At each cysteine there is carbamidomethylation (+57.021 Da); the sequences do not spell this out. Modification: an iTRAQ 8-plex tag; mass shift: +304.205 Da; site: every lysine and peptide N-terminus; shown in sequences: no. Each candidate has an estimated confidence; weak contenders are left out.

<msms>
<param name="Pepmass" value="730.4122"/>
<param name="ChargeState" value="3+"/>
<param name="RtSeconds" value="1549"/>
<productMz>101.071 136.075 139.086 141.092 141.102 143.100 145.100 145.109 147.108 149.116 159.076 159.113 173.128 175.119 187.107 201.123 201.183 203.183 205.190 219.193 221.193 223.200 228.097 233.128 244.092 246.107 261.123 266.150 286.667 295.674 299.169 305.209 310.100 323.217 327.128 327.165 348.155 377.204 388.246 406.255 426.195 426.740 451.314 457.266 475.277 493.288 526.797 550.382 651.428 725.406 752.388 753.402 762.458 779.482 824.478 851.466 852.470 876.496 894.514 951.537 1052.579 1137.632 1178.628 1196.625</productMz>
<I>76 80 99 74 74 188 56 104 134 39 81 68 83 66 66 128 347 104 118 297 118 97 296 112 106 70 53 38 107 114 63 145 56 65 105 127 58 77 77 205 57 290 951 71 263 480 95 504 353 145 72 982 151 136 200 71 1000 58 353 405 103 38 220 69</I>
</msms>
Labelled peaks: -
Proposed peptides: unidentified

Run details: The proteins underwent trypsin digestion. Acquisition instrument: Q Exactive.